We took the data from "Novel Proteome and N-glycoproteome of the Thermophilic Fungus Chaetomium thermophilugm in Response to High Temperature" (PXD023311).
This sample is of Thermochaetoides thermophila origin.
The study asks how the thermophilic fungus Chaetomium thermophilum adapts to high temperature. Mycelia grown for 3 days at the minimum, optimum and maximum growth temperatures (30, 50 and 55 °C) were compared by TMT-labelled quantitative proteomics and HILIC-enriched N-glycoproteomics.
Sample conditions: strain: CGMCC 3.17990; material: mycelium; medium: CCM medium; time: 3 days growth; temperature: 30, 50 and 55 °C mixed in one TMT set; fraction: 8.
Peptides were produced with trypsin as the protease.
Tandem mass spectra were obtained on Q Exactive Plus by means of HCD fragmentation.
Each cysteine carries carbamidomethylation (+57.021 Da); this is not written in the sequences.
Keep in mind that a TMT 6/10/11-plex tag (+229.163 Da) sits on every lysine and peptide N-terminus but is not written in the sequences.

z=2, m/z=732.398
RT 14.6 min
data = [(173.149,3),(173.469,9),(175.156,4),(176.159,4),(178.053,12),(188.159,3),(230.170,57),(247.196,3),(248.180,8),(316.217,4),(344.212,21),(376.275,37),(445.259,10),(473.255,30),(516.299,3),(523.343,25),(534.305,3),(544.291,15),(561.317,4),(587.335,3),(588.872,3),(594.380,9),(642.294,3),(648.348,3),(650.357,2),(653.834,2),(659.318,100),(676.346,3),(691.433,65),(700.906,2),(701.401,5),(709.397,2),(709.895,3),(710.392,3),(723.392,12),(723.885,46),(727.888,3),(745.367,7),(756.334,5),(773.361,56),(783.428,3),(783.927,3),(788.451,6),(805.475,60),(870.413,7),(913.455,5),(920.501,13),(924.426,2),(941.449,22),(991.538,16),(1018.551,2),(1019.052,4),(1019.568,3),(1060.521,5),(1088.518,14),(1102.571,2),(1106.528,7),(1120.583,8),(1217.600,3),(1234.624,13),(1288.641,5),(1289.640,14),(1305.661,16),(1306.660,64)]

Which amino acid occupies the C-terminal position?
Lysine, written K.

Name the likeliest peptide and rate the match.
{"NEADNPAFK": 0.99}

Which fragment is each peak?
y1 +K (376.275), y2 +F (523.343), y3 +A (594.380), y4 +P (691.433), y5 +N (805.475), y6 +D (920.501), y7 +A (991.538), y8 +E (1120.583), b1 +N (344.212), b2 +E (473.255), b3 +A (544.291), b4 +D (659.318), b5 +N (773.361), b6 +P (870.413), b7 +A (941.449), b8 +F (1088.518), y5-NH3 (788.451), y8-H2O (1102.571), b4-NH3 (642.294), b5-NH3 (756.334), b7-NH3 (924.426), a1 (316.217), a2 (445.259), a3 (516.299), a5 (745.367), a7 (913.455), a8 (1060.521), parent-H2O^2 (723.392), parent-NH3^2 (723.885), whole tag (230.170)

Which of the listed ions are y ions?
y1, y2, y3, y4, y5, y6, y7 and y8.

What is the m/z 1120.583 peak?
The signal at m/z 1120.583 is annotated y8: the last 8 residues (EADNPAFK), charge 1+.

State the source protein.
S-adenosyl-L-methionine-dependent methyltransferase (CTHT_0029470, G0S859, Chaetomium thermophilum), residues 306 to 314.

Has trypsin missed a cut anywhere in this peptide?
None present.